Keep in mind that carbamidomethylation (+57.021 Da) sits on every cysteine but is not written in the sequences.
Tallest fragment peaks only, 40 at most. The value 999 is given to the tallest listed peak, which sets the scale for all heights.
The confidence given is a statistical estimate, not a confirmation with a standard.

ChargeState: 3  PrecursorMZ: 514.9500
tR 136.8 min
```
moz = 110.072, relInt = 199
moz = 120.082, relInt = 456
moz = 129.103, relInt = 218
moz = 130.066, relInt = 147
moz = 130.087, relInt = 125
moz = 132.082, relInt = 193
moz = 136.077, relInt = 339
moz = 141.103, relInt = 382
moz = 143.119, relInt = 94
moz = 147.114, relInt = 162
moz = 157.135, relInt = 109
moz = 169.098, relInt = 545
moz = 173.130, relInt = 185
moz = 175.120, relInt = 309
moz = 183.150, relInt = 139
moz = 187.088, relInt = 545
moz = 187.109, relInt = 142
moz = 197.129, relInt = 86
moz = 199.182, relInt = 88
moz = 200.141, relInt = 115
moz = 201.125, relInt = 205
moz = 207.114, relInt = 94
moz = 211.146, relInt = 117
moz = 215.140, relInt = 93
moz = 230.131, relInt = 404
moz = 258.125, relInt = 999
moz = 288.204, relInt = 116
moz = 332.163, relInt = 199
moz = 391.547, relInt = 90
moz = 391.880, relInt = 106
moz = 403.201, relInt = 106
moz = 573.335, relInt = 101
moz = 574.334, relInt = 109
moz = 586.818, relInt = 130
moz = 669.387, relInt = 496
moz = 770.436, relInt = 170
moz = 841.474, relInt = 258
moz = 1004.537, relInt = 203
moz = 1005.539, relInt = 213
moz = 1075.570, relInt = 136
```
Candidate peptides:
1. AWLPAYATPHFIR (near certain, 99%)
Modified residues: none
Monoisotopic mass: 1541.8143 Da
Cleavages seen: 9 of 12
Source protein: Long-chain fatty acid transport protein 5 (SLC27A5, Q9Y2P5)
Protein positions: 618-630
Protein's organism: Homo sapiens
Fragment matches:
```
moz = 110.072, relInt = 199, label = Imm-H
moz = 120.082, relInt = 456, label = Imm-F
moz = 129.103, relInt = 218, label = n/a
moz = 130.066, relInt = 147, label = n/a
moz = 130.087, relInt = 125, label = n/a
moz = 132.082, relInt = 193, label = n/a
moz = 136.077, relInt = 339, label = Imm-Y
moz = 141.103, relInt = 382, label = int(PA-CO)
moz = 143.119, relInt = 94, label = n/a
moz = 147.114, relInt = 162, label = n/a
moz = 157.135, relInt = 109, label = n/a
moz = 169.098, relInt = 545, label = int(PA)
moz = 173.130, relInt = 185, label = n/a
moz = 175.120, relInt = 309, label = y1
moz = 183.150, relInt = 139, label = int(LP-CO)
moz = 187.088, relInt = 545, label = n/a
moz = 187.109, relInt = 142, label = n/a
moz = 197.129, relInt = 86, label = n/a
moz = 199.182, relInt = 88, label = n/a
moz = 200.141, relInt = 115, label = n/a
moz = 201.125, relInt = 205, label = n/a
moz = 207.114, relInt = 94, label = n/a
moz = 211.146, relInt = 117, label = int(LP)
moz = 215.140, relInt = 93, label = n/a
moz = 230.131, relInt = 404, label = a2
moz = 258.125, relInt = 999, label = b2
moz = 288.204, relInt = 116, label = y2
moz = 332.163, relInt = 199, label = int(PAY)
moz = 391.547, relInt = 90, label = y10 3+
moz = 391.880, relInt = 106, label = y10 3+ 13C
moz = 403.201, relInt = 106, label = int(PAYA)
moz = 573.335, relInt = 101, label = n/a
moz = 574.334, relInt = 109, label = n/a
moz = 586.818, relInt = 130, label = y10 2+
moz = 669.387, relInt = 496, label = y5
moz = 770.436, relInt = 170, label = y6
moz = 841.474, relInt = 258, label = y7
moz = 1004.537, relInt = 203, label = y8
moz = 1005.539, relInt = 213, label = y8 13C
moz = 1075.570, relInt = 136, label = y9
```

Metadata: Biological source: Homo sapiens. Recorded for this sample: method: Q Exactive, LC-MS/MS. Peptides were produced with trypsin as the protease. Fragmentation used: HCD.